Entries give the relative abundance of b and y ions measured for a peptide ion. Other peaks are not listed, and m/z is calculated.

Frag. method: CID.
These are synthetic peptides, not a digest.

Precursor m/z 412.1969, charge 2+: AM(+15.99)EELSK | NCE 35
147.113; 80 (y1)
219.080; 160 (b2)
234.145; 140 (y2)
303.161; 20 (y5^2+)
347.229; 100 (y3)
348.122; 80 (b3)
376.678; 410 (y6^2+)
476.271; 120 (y4)
477.165; 100 (b4)
590.249; 70 (b5)
605.314; 999 (y5)
677.281; 70 (b6)
752.349; 70 (y6)

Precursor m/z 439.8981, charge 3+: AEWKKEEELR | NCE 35
175.119; 30 (y1)
201.087; 120 (b2)
288.203; 140 (y2)
387.166; 40 (b3)
402.217; 60 (y6^2+)
417.246; 50 (y3)
466.264; 150 (y7^2+)
515.261; 20 (b4)
546.288; 70 (y4)
559.304; 999 (y8^2+)
572.288; 20 (b9^2+)
623.825; 100 (y9^2+)
675.331; 50 (y5)
803.426; 100 (y6)

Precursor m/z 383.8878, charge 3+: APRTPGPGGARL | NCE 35
169.097; 20 (b2)
262.153; 40 (b5^2+)
285.672; 999 (y6^2+)
288.203; 10 (y2)
290.664; 150 (b6^2+)
325.198; 40 (b3)
339.190; 210 (b7^2+)
359.240; 80 (y3)
362.709; 60 (y8^2+)
367.701; 150 (b8^2+)
396.212; 20 (b9^2+)
416.262; 170 (y4)
426.246; 50 (b4)
473.283; 370 (y5)
491.283; 220 (y10^2+)
509.781; 30 (b11^2+)
539.809; 190 (y11^2+)
570.336; 100 (y6)
580.320; 470 (b6)
627.357; 40 (y7)

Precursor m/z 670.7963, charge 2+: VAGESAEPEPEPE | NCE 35
228.134; 30 (b3)
245.113; 519 (y2)
357.177; 60 (b4)
374.156; 30 (y3)
444.209; 30 (b5)
471.209; 350 (y4)
515.246; 220 (b6)
600.251; 100 (y5)
644.289; 739 (b7)
697.304; 799 (y6)
741.341; 50 (b8)
826.346; 370 (y7)
870.384; 470 (b9)
897.384; 30 (y8)
967.437; 10 (b10)
984.416; 110 (y9)
1096.479; 999 (b11)
1113.458; 10 (y10)
1193.532; 10 (b12)

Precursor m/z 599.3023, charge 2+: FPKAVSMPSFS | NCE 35
253.118; 100 (y2)
373.223; 29 (b3)
437.203; 785 (y4)
444.261; 29 (b4)
473.247; 71 (b9^2+)
525.768; 100 (y10^2+)
543.329; 271 (b5)
546.781; 371 (b10^2+)
568.244; 86 (y5)
630.361; 57 (b6)
655.276; 57 (y6)
761.401; 999 (b7)
825.381; 29 (y8)
858.454; 29 (b8)
945.486; 200 (b9)
953.476; 43 (y9)

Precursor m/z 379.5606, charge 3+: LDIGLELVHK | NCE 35
147.113; 10 (y1)
229.118; 180 (b2)
248.666; 40 (y4^2+)
284.172; 20 (y2)
342.202; 10 (b3)
369.729; 20 (y6^2+)
383.240; 20 (y3)
398.240; 330 (y7^2+)
454.782; 440 (y8^2+)
496.324; 60 (y4)
512.308; 999 (b5)
625.367; 40 (y5)
641.350; 20 (b6)
738.451; 10 (y6)
795.472; 50 (y7)

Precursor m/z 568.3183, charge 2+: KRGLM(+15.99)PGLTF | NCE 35
166.086; 26 (y1)
267.134; 256 (y2)
285.203; 51 (b2)
378.713; 51 (b7^2+)
435.255; 666 (b8^2+)
455.309; 154 (b4)
485.779; 999 (b9^2+)
534.292; 615 (y5)
602.344; 666 (b5)
681.328; 51 (y6)
756.419; 77 (b7)
869.503; 410 (b8)
1007.534; 51 (y9)

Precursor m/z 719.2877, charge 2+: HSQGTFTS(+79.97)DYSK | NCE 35
225.098; 460 (b2)
234.145; 140 (y2)
329.651; 80 (b6^2+)
353.157; 260 (b3)
380.175; 40 (b7^2+)
390.644; 20 (y6^2+)
397.208; 999 (y3)
410.178; 140 (b4)
463.674; 40 (b8^2+)
464.178; 10 (y7^2+)
511.226; 290 (b5)
512.235; 659 (y4)
514.702; 80 (y8^2+)
521.187; 60 (b9^2+)
543.213; 70 (y9^2+)
602.719; 160 (b10^2+)
607.242; 200 (y10^2+)
646.235; 360 (b11^2+)
650.758; 260 (y11^2+)
658.294; 490 (b6)
679.233; 450 (y5)
759.342; 250 (b7)
780.281; 120 (y6)
926.340; 190 (b8)
927.350; 240 (y7)
1028.397; 170 (y8)
1041.367; 360 (b9)
1085.419; 380 (y9)
1204.431; 230 (b10)
1213.477; 30 (y10)
1291.463; 120 (b11)
1300.509; 180 (y11)

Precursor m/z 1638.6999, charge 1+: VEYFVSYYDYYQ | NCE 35
539.250; 10 (b4)
638.318; 40 (b5)
725.350; 20 (b6)
751.293; 30 (y5)
888.414; 100 (b7)
914.357; 40 (y6)
1001.389; 90 (y7)
1051.477; 160 (b8)
1100.457; 30 (y8)
1166.504; 200 (b9)
1247.526; 40 (y9)
1329.567; 719 (b10)
1410.589; 50 (y10)
1492.631; 999 (b11)

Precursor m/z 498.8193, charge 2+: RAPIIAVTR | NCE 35
175.119; 420 (y1)
223.640; 10 (y4^2+)
228.146; 110 (b2)
276.167; 60 (y2)
311.705; 100 (b6^2+)
325.198; 30 (b3)
336.724; 20 (y6^2+)
361.240; 70 (b7^2+)
375.235; 230 (y3)
385.250; 210 (y7^2+)
411.763; 100 (b8^2+)
420.769; 130 (y8^2+)
438.282; 140 (b4)
446.272; 130 (y4)
551.366; 280 (b5)
559.356; 280 (y5)
622.404; 470 (b6)
672.440; 60 (y6)
721.472; 529 (b7)
769.493; 999 (y7)
822.520; 450 (b8)
840.530; 729 (y8)

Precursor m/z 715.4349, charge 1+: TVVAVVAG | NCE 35
300.192; 10 (b3)
371.229; 70 (b4)
416.250; 10 (y5)
470.297; 290 (b5)
515.319; 30 (y6)
569.366; 539 (b6)
640.403; 999 (b7)